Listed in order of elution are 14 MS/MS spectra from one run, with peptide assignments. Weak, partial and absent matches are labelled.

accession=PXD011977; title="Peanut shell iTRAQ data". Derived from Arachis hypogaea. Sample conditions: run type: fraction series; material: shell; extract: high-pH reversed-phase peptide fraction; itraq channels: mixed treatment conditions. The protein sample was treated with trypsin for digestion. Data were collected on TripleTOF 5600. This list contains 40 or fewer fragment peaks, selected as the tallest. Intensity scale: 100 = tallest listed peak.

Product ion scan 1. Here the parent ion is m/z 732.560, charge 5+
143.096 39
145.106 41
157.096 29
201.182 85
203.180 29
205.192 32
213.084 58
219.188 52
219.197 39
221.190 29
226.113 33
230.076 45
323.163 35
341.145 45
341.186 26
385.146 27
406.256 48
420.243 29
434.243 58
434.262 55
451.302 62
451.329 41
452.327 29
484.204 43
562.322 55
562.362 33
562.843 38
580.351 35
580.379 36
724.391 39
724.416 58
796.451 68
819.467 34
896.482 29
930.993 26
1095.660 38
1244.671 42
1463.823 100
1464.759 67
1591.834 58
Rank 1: [iTRAQ8plex]-EQK[iTRAQ8plex]EPQDQPDGVDANNATSETAGSEK[iTRAQ8plex] as its M+1 isotope
Estimated confidence: 35%
Competing matches: [iTRAQ8plex]-EQK[iTRAQ8plex]EPQDQPDGVDAN[Deamidated]NATSETAGSEK[iTRAQ8plex] (prob. 25%); [iTRAQ8plex]-EQK[iTRAQ8plex]EPQDQPDGVDANN[Deamidated]ATSETAGSEK[iTRAQ8plex] (prob. 25%)
A deamidated peptide is hard to tell from a heavier isotope of the unmodified one.
Measured neutral mass: 3657.764 Da (M+1 peak)
Peak annotations (best match): b7 (1463.823) | b8++ (796.451) | y4 (724.416) | b8 (1591.834) | b2 (562.322) | b1 (434.262) | a1 (406.256) | int PQD (341.145) | int PDGVD (484.204) | y1 (451.329) | y2 (580.351) | y2-H2O (562.362) | y6 (896.482) | b11++ (930.993)

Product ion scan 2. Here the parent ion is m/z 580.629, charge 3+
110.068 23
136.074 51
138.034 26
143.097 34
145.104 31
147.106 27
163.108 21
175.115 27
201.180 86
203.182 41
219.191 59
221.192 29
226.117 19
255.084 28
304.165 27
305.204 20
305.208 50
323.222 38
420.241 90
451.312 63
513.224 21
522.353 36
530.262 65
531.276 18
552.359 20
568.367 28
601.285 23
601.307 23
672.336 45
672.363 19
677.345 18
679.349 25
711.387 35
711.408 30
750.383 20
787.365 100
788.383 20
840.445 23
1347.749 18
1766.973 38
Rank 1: K[iTRAQ8plex]YDEIDAAPEER
Estimated confidence: 95%
Molecular formula: C68[13C]7H118N19[15N]O27
Theoretical neutral mass: 1738.8680 Da
Measured neutral mass: 1738.865 Da
Residues whose order the peaks leave open: K1-D3, P9-E10, E11-R12
Peak annotations: y7 (787.365) | y4 (530.262) | immonium Y (136.074) | y6 (672.336) | b3 (711.408) | y2 (304.165) | b4 (840.445) | y5 (601.307) | y4-NH3 (513.224)

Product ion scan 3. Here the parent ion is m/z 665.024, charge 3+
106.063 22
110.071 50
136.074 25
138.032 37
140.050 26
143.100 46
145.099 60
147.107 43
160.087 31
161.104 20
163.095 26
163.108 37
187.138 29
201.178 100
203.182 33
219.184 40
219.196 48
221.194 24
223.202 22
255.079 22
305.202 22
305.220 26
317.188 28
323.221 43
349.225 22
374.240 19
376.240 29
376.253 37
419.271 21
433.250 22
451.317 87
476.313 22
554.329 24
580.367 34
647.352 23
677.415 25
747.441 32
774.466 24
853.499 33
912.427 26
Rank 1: [iTRAQ8plex]-AVQEEDELPPEK[iTRAQ8plex] as its M+1 isotope
Estimated confidence: 65%
Measured neutral mass: 1992.050 Da (M+1 peak)
Peak annotations: y1 (451.317) | b1 (376.253) | y2 (580.367) | y3 (677.415) | y4 (774.466)

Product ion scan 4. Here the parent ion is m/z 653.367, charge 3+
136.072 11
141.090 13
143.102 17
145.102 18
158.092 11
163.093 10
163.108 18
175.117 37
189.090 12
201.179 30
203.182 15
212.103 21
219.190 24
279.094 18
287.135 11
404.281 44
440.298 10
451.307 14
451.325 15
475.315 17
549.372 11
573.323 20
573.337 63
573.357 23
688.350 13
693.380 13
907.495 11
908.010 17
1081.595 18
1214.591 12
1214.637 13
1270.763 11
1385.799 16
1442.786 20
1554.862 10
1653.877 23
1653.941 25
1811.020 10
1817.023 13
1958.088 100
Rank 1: [iTRAQ8plex]-VALRPNVSEN[Deamidated]GLVER
Estimated confidence: 99%
Molecular formula: C77[13C]7H144N25[15N]O27
Theoretical neutral mass: 1957.0899 Da
Measured neutral mass: 1957.079 Da
Residues whose order the peaks leave open: L3-R4, P5-E9, L12-E14
Peak annotations: parent (1958.088) | y5 (573.337) | b1 (404.281) | y1 (175.117) | b11 (1442.786) | b2 (475.315) | y6 (688.350) | b10++ (693.380) | y11 (1214.591) | y2-NH3 (287.135) | y1-NH3 (158.092) | b9 (1270.763)

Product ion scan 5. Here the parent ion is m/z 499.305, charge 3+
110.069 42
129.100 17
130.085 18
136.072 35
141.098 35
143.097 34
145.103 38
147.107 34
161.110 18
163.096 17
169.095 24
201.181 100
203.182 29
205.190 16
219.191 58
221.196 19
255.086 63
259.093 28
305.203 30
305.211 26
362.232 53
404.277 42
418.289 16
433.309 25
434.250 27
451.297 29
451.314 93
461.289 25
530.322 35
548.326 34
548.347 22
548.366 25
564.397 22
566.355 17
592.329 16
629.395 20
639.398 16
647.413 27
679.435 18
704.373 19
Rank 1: [iTRAQ8plex]-GVSVPALDK[iTRAQ8plex] as its M+2 isotope
Estimated confidence: 99%
Molecular formula: C53[13C]14H116N16[15N]2O19
Theoretical neutral mass: 1492.9075 Da
Measured neutral mass: 1494.893 Da (M+2 peak)
Residues whose order the peaks leave open: V2-S3, P5-A6
Peak annotations: y1 (451.314) | b1 (362.232) | b3-H2O (530.322) | b3 (548.326) | b4 (647.413) | intact tag (305.211) | a2 (433.309) | b4-H2O (629.395) | y3 (679.435) | y2 (566.355)

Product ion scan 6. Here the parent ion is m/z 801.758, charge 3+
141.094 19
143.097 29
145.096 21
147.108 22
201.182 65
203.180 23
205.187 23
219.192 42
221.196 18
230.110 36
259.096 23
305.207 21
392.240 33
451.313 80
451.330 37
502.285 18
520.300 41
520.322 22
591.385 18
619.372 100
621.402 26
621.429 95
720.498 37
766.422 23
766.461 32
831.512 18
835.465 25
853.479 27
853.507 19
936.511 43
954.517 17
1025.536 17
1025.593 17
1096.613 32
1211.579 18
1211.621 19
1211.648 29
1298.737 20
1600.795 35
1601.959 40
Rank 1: [iTRAQ8plex]-SQVFSTAADN[Deamidated]QTQVGIK[iTRAQ8plex]
Estimated confidence: 35%
Competing matches: [iTRAQ8plex]-SQVFSTAADNQTQVGIK[iTRAQ8plex] as its M+1 isotope (prob. 30%); [iTRAQ8plex]-SQVFSTAADNQ[Deamidated]TQVGIK[iTRAQ8plex] (prob. 25%); [iTRAQ8plex]-SQVFSTAADNQTQ[Deamidated]VGIK[iTRAQ8plex] (prob. 5%)
Measured neutral mass: 2402.252 Da
Peak annotations (best match): b3 (619.372) | y3 (621.429) | y1 (451.313) | b6-H2O (936.511) | b2 (520.300) | y4 (720.498) | b1 (392.240) | b8 (1096.613) | b5 (853.479) | b5-H2O (835.465) | b9 (1211.621) | y5-NH3 (831.512) | b2-H2O (502.285) | a3 (591.385) | b6 (954.517)

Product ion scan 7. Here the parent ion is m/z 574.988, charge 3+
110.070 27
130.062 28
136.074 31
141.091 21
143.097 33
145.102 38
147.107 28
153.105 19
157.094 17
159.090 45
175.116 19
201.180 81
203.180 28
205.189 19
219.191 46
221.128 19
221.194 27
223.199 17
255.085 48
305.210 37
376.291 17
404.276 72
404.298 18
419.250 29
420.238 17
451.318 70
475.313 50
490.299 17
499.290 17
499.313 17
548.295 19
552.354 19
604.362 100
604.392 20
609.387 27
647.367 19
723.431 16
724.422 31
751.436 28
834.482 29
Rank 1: [iTRAQ8plex]-VAEFTFNGTK[iTRAQ8plex] as its M+1 isotope
Estimated confidence: 55%
Competing matches: [iTRAQ8plex]-VAEFTFN[Deamidated]GTK[iTRAQ8plex] (prob. 35%)
A deamidated peptide is hard to tell from a heavier isotope of the unmodified one.
Measured neutral mass: 1721.942 Da (M+1 peak)
Peak annotations (best match): b3 (604.362) | b1 (404.276) | y1 (451.318) | b2 (475.313) | intact tag (305.210) | b4 (751.436) | y3 (609.387) | a1 (376.291) | y4 (723.431)

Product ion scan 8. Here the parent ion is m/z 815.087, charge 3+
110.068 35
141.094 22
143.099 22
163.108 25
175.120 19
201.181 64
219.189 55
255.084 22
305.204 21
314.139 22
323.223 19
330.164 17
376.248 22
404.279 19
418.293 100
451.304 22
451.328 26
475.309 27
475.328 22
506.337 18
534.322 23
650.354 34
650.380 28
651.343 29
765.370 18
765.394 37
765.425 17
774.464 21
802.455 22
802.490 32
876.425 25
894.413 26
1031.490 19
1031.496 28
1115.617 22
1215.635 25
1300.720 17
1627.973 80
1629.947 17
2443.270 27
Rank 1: [iTRAQ8plex]-IGPTEPSELAIHEN[Deamidated]AYGLAR
Estimated confidence: 45%
Measured neutral mass: 2442.239 Da
Peak annotations: b1 (418.293) | y7 (765.394) | y6 (650.354) | b2 (475.309) | parent (2443.270) | y8-H2O (876.425) | y11 (1215.635) | b5 (802.455) | a5 (774.464) | y9 (1031.490) | y1 (175.120) | int SEL (330.164)

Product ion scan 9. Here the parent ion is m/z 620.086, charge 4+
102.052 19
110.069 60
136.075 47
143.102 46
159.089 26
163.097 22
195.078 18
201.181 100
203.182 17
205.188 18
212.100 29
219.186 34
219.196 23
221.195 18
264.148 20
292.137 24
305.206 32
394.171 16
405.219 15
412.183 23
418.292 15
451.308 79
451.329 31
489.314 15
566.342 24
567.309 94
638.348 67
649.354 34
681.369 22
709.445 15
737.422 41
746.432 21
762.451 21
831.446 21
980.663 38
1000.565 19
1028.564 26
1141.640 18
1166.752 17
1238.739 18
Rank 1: [iTRAQ8plex]-FN[Deamidated]AVPGHILIDQGEDDK[iTRAQ8plex]
Estimated confidence: 85%
Molecular formula: C96[13C]14H173N27[15N]2O35
Theoretical neutral mass: 2476.3059 Da
Measured neutral mass: 2476.315 Da
Residues whose order the peaks leave open: F1-N2, P5-H7, L9-E14, D16-K17
Peak annotations: b2 (567.309) | b3 (638.348) | immonium H (110.069) | b4 (737.422) | b7 (1028.564) | y2 (566.342) | y3 (681.369) | b8 (1141.640)

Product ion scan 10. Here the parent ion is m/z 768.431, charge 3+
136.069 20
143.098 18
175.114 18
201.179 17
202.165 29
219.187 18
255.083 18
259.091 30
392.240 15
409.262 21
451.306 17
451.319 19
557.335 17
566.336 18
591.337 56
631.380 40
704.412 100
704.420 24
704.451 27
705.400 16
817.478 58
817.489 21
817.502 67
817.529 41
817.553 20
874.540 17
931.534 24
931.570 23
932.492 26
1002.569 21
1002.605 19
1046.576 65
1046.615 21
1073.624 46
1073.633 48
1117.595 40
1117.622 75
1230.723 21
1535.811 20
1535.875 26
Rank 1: [iTRAQ8plex]-SAQLIGQAIAN[Deamidated]NPAFITLR
Estimated confidence: 95%
Molecular formula: C96[13C]7H171N28[15N]O30
Theoretical neutral mass: 2302.2952 Da
Measured neutral mass: 2302.271 Da
Residues whose order the peaks leave open: A2-Q3, Q7-A8, P13-R19
Peak annotations: b5 (817.502) | y9 (1046.576) | b3 (591.337) | b8 (1073.624) | y5-H2O (631.380) | y10 (1117.595) | b4 (704.420) | y8 (931.534) | y7 (817.489) | b6 (874.540) | b1 (392.240)

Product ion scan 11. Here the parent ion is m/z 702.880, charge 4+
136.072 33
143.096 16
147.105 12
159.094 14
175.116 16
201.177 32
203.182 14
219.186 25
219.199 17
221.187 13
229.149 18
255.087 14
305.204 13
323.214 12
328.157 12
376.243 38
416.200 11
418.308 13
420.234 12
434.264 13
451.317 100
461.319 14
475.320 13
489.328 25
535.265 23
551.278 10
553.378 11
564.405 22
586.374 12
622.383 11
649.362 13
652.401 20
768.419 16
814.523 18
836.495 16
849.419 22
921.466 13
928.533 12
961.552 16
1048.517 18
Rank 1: [iTRAQ8plex]-DDLSNAQLQIQELNDELLK[iTRAQ8plex] as its M+1 isotope
Estimated confidence: 60%
Competing matches: [iTRAQ8plex]-DDLSNAQLQIQELN[Deamidated]DELLK[iTRAQ8plex] (prob. 20%); [iTRAQ8plex]-DDLSNAQLQIQ[Deamidated]ELNDELLK[iTRAQ8plex] (prob. 5%)
A deamidated peptide is hard to tell from a heavier isotope of the unmodified one.
Measured neutral mass: 2807.491 Da (M+1 peak)
Peak annotations (best match): y1 (451.317) | b2 (535.265) | b5 (849.419) | y2 (564.405) | b7 (1048.517) | b1 (420.234)

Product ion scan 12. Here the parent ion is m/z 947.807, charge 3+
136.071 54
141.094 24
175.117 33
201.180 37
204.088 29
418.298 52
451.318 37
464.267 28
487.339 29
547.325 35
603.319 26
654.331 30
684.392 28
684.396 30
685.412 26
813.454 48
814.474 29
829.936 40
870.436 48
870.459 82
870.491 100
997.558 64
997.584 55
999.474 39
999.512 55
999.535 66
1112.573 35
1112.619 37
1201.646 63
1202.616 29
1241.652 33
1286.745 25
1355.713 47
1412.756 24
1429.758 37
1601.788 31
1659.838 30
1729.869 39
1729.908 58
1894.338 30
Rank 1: [iTRAQ8plex]-LEHLEAFGIDGN[Deamidated]GALEGPIEEVAR
Estimated confidence: 50%
Competing matches: [iTRAQ8plex]-LEHLEAFGIDGNGALEGPIEEVAR as its M+1 isotope (prob. 15%)
A deamidated peptide is hard to tell from a heavier isotope of the unmodified one.
Measured neutral mass: 2840.399 Da
Peak annotations (best match): y8 (870.459) | b6 (997.558) | b8 (1201.646) | y9 (999.512) | b1 (418.298) | y7 (813.454) | b13++ (829.936) | b14 (1729.869) | b10 (1429.758) | y10 (1112.573) | y1 (175.117) | b12 (1601.788) | b3 (684.396) | y5 (603.319)

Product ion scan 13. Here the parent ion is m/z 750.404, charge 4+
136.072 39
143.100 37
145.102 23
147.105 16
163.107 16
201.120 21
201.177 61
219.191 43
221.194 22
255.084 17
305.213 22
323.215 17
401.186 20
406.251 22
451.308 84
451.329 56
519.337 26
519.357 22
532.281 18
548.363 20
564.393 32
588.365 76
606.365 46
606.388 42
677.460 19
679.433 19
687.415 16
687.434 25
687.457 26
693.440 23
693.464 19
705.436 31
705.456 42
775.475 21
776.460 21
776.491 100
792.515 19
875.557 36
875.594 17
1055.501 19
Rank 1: [iTRAQ8plex]-TLSVAVTN[Deamidated]DN[Deamidated]GDITTIADVVELK[iTRAQ8plex]
Estimated confidence: 35%
Competing matches: [iTRAQ8plex]-TLSVAVTNDN[Deamidated]GDITTIADVVELK[iTRAQ8plex] as its M+1 isotope (prob. 35%); [iTRAQ8plex]-TLSVAVTN[Deamidated]DNGDITTIADVVELK[iTRAQ8plex] as its M+1 isotope (prob. 5%)
A deamidated peptide is hard to tell from a heavier isotope of the unmodified one.
Measured neutral mass: 2997.587 Da
Peak annotations (best match): b5 (776.491) | y1 (451.308) | b3-H2O (588.365) | b3 (606.365) | b6 (875.557) | y2 (564.393) | b4 (705.436) | b2 (519.337) | b4-H2O (687.434) | y3 (693.440) | b1 (406.251) | y4-NH3 (775.475) | y4 (792.515)

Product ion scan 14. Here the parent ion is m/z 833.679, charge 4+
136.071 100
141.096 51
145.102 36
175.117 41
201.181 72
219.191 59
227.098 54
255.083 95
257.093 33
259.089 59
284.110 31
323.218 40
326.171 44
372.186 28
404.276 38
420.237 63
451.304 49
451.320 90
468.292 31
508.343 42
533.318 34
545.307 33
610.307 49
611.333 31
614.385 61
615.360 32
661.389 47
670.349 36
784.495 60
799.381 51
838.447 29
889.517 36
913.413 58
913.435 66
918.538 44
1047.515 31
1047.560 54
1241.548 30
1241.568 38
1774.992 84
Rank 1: [iTRAQ8plex]-YSN[Deamidated]ENVNDALVELDVPEVIEGIYK[iTRAQ8plex]
Estimated confidence: 85%
Molecular formula: C135[13C]14H235N33[15N]2O50
Theoretical neutral mass: 3330.7332 Da
Measured neutral mass: 3330.687 Da
Residues whose order the peaks leave open: Y1-E4, N5-D8, A9-E20, G21-I22
Peak annotations: y1 (451.320) | y2 (614.385) | y4 (784.495) | b4 (799.381) | b8 (1241.568)